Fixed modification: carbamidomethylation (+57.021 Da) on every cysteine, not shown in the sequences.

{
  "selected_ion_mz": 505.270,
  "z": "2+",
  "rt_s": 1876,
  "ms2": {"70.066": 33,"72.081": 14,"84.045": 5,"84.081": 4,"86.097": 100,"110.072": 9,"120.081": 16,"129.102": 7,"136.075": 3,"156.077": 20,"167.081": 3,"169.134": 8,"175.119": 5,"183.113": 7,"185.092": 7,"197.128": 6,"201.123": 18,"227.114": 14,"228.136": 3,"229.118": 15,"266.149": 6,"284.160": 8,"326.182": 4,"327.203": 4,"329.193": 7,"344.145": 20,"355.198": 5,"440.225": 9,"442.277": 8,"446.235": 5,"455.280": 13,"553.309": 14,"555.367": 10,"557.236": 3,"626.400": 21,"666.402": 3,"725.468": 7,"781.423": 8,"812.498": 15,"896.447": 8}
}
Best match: IDDILNVAH
Confidence in the match: 99%
Mods: none | Monoisotopic mass: 1008.5240 Da | Backbone bonds with an ion: 8 of 8
Identified fragments:
mz,ion
72.081,imm. V
86.097,imm. L/I
110.072,imm. H
156.077,y1
201.123,a2
227.114,y2
228.136,internal LN
229.118,b2
326.182,y3
327.203,internal LNV
344.145,b3
440.225,y4
553.309,y5
781.423,y7
896.447,y8
Apparently also in the isolation window: VPSVAILPGR (2+, m/z 504.81): y1 175.119, b2 197.128, b3 284.160, y3 329.193, y4 442.277, y6 626.400, y7 725.468, y8 812.498

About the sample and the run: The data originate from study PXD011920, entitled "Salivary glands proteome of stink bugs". The sample: material: salivary glands (mature females); extract: soluble protein, trypsin digest. Digestion: trypsin. Instrument: Q Exactive Plus.